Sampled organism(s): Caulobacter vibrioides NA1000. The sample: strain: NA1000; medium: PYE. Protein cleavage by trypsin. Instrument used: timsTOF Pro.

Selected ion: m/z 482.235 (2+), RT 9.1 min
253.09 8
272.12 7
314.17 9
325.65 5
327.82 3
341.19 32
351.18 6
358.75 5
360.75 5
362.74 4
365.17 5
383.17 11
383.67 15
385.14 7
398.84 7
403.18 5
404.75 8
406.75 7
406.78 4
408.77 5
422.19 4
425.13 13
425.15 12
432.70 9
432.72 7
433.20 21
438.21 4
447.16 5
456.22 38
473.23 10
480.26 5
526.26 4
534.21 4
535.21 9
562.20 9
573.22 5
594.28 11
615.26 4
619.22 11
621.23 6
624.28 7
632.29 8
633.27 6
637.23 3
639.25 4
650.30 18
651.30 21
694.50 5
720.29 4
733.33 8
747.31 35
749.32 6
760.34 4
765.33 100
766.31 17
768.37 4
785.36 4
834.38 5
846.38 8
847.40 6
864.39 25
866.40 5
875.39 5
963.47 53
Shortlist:
1) VVDGHDHGK, 0.99
Mods: none; Intensity explained: 55%; Backbone bonds with an ion: 6 of 8; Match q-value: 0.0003; Protein: Transketolase (CCNA_03735, A0A0H3CFS6); Organism: Caulobacter vibrioides; Residues whose order the peaks leave open: G4-H5, G8-K9
Fragment ions: 253.09 = internal-HD, 272.12 = internal-VDG, 314.17 = b3, 325.65 = y6++, 341.19 = y3, 383.17 = y7++, 432.70 = y8++, 438.21 = y4-H2O, 456.22 = y4, 473.23 = p-H2O++, 632.29 = y6-H2O, 633.27 = y6-NH3, 650.30 = y6, 747.31 = y7-H2O, 760.34 = b7, 765.33 = y7, 846.38 = y8-H2O, 864.39 = y8, 963.47 = p